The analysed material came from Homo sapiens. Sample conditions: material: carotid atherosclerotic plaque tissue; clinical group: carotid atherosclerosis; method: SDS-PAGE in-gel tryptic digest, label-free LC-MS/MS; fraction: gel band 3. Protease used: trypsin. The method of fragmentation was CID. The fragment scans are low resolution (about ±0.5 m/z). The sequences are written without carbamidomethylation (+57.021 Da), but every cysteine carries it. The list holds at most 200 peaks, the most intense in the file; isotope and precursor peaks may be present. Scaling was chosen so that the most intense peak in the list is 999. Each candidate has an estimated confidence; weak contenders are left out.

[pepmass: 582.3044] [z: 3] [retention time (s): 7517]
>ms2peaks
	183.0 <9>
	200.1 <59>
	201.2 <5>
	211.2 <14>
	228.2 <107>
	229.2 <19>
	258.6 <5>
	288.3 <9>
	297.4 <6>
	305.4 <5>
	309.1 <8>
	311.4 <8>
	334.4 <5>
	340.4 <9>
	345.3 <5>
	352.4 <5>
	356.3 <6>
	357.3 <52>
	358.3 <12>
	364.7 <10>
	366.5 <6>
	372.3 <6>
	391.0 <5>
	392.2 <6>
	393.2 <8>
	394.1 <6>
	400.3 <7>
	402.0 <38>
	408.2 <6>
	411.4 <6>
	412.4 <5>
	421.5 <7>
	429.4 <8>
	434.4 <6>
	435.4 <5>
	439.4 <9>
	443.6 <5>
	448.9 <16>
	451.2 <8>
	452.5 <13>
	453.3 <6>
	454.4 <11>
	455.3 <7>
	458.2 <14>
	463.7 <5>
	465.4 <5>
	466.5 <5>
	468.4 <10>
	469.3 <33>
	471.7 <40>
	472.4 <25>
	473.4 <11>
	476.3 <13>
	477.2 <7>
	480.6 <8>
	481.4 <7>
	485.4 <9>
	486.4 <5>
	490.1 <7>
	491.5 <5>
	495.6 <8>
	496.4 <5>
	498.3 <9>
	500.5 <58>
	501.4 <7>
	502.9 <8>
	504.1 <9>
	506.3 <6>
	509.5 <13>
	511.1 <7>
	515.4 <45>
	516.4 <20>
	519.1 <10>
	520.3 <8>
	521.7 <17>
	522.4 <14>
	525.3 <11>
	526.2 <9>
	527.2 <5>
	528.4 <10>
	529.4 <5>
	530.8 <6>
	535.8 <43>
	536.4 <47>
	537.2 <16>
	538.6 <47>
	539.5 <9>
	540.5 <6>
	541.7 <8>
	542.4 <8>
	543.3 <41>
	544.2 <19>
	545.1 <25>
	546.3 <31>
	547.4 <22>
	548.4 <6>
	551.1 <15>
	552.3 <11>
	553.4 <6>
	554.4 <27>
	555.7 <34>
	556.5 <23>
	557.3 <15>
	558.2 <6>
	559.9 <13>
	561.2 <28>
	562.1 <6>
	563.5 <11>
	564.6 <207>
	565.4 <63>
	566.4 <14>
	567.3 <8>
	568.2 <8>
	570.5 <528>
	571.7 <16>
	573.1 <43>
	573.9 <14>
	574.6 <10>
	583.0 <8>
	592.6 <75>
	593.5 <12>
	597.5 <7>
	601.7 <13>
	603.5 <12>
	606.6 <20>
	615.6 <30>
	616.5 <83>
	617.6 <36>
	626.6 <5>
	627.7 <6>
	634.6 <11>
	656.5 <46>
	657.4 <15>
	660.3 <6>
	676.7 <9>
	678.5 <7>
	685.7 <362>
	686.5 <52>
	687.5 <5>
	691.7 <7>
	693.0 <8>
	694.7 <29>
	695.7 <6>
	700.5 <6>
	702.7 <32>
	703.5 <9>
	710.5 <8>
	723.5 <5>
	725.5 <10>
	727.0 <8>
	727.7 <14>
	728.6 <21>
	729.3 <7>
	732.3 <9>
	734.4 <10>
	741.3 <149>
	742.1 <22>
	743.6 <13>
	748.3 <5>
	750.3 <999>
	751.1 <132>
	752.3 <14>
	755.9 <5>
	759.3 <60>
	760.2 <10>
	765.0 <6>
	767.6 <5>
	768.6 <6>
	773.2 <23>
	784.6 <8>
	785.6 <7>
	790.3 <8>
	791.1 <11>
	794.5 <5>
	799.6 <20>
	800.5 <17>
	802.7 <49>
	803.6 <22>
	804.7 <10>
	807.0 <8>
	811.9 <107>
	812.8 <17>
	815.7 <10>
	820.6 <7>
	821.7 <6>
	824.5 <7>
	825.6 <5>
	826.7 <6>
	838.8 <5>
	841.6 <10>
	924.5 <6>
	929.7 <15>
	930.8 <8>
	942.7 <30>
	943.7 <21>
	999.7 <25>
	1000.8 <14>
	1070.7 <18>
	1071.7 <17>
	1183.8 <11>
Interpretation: NLEWIAGGTWTPSALK with an M+1 precursor - uncertain
Measured neutral mass: 1743.891 Da (M+1 peak)
Annotated peaks: [(200.1, "a2"), (228.2, "b2"), (357.3, "b3"), (358.3, "b3 M+1"), (402.0, "y7²⁺"), (515.4, "y5"), (516.4, "y5 M+1"), (543.3, "b4"), (544.2, "b4 M+1"), (545.1, "y11²⁺"), (564.6, "b10²⁺"), (615.6, "b11²⁺"), (616.5, "y6"), (617.6, "y6 M+1"), (656.5, "b5"), (657.4, "b5 M+1"), (685.7, "y13-H2O²⁺"), (694.7, "y13²⁺"), (802.7, "y7"), (803.6, "y7 M+1"), (999.7, "y10-H2O"), (1000.8, "y10-H2O M+1")]